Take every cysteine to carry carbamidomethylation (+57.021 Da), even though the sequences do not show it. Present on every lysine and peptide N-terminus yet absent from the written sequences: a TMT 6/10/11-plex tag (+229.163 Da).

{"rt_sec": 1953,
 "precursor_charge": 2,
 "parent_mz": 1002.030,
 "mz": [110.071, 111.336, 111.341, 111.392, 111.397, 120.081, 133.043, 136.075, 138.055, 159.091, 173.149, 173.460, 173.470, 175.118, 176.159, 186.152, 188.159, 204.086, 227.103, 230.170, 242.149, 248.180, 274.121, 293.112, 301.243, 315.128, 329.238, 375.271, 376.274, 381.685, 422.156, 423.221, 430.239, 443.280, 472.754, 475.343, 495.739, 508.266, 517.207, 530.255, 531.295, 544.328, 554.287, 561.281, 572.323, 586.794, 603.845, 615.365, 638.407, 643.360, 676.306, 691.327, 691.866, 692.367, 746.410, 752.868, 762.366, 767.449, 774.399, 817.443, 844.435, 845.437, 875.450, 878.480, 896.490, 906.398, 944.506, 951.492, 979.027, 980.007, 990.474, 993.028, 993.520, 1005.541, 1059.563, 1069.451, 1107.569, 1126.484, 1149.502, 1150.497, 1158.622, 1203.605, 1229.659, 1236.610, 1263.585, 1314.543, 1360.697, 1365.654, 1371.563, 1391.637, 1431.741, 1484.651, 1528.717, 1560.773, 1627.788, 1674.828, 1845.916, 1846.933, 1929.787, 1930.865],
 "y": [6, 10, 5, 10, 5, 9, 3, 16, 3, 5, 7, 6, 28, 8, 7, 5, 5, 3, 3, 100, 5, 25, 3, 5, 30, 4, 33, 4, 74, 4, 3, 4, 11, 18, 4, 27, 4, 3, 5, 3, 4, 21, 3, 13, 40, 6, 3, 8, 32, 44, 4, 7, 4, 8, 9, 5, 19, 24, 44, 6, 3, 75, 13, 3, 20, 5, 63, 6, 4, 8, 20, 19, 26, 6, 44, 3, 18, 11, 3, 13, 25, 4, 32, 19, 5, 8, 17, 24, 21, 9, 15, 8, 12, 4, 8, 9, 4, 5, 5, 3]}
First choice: VNEAMAVYEEYVK
Certainty: very strong
Formula: C85[13C]8H145N17[15N]2O27S
Cleavages seen: 12 of 12
Protein match: Polyadenylate-binding protein (CTHT_0042990, G0SAP2)
Position in protein: 732-744
Taxon: Chaetomium thermophilum
Stretches of unproven order: none
Peak identities: y1 (376.274), y2 (475.343), y3 (638.407), y4 (767.449), y5 (896.490), y6 (1059.563), y7 (1158.622), y8 (1229.659), y9 (1360.697), y10 (1431.741), y11 (1560.773), y12 (1674.828), b1 (329.238), b2 (443.280), b3 (572.323), b4 (643.360), b5 (774.399), b6 (845.437), b7 (944.506), b8 (1107.569), b9 (1236.610), b10 (1365.654), b11 (1528.717), b12 (1627.788), y5-H2O (878.480), a1 (301.243), a3 (544.328), a4 (615.365), a5 (746.410), a6 (817.443), parent-H2O++ (993.028), parent-NH3++ (993.520), int AMA (274.121), int YE (293.112), int NEA (315.128), int YEE (422.156), imm. Y (136.075), tag ion (230.170)

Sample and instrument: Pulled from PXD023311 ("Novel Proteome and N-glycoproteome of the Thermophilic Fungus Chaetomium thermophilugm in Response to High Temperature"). The sample was prepared from Thermochaetoides thermophila. The protease used was trypsin. The instrument in this experiment was Q Exactive Plus; ions were fragmented by HCD.